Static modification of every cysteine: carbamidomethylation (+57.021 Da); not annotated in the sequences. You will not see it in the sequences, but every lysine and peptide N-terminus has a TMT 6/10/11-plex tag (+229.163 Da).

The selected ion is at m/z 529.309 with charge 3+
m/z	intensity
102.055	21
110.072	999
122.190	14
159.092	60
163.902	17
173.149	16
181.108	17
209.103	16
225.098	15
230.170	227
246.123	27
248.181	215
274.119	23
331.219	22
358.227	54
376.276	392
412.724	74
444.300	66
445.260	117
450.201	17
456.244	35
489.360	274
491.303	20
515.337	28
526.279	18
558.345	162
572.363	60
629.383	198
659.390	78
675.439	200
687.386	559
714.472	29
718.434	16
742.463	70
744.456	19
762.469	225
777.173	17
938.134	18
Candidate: QSLEHSWIK
Reliability: confident
Explained intensity: 80%
Bonds covered: 8 of 8
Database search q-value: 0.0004
Protein: Death-associated protein kinase 3 (DAPK3, O43293)
Protein positions: 268-276
Organism: Homo sapiens
Observed mass: 1584.905 Da
Cleavage: one end was not made by the enzyme
Order not fixed by the main ion series: none
Marked peaks: 376.276 (y1), 489.360 (y2), 675.439 (y3), 762.469 (y4), 358.227 (b1), 445.260 (b2), 558.345 (b3), 687.386 (b4), 412.724 (b5^2+), 456.244 (b6^2+), 744.456 (y4-H2O), 659.390 (a4), 225.098 (int HS), 246.123 (int SW-CO), 274.119 (int SW), 102.055 (E immonium), 110.072 (H immonium), 159.092 (W immonium), 230.170 (intact tag)

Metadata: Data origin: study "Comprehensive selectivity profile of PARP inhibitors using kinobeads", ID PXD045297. The origin of the sample is Homo sapiens. The sample: material: lysate mix of HEK293, K-562, HepG2 cells and placenta; method: kinobeads pull-down, TMT labelled. Cleaved with trypsin.